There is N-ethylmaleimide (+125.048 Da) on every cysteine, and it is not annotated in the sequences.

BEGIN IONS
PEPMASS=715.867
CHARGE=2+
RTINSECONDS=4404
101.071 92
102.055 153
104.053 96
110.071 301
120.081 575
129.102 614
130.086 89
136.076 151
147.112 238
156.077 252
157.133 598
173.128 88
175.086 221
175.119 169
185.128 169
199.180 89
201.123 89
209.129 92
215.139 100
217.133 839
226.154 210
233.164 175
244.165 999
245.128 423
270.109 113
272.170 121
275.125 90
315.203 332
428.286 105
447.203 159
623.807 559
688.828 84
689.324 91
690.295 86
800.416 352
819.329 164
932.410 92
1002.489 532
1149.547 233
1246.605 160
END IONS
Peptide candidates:
#1 ALPFW[Oxidation]NEEIAPK, very likely, 90%
Mods: oxidation on W5; Chemical formula: C68H99N15O19; Calculated monoisotopic mass: 1429.7242 Da; Share of listed intensity explained: 74%; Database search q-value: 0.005; Organism: Rattus norvegicus; Neutral mass: 1429.719 Da; Order not shown by the fragments: A1-L2, N6-E8
Matched peaks:
imm E	102.055
imm F	120.081
y1-H2O+	129.102
y1-NH3+	130.086
y1+	147.112
a2+	157.133
b2+	185.128
int(PF-CO)	217.133
y2-H2O+	226.154
y2+	244.165
int(PF)	245.128
y3+	315.203
y4+	428.286
int(PFW[Oxidation])	447.203
y10++	623.807
y7+	800.416
int(PFW[Oxidation]NEE)	819.329
y8+	1002.489
y9+	1149.547
y10+	1246.605

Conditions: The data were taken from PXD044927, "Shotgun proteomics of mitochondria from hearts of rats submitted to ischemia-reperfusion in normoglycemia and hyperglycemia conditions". The material is from Rattus norvegicus. Recorded for this sample: material: cardiac mitochondria; treatment: ex vivo ischemia-reperfusion; medium: hyperglycemic Krebs-Henseleit buffer. Proteolytic enzyme: trypsin. MS instrument: Q Exactive HF.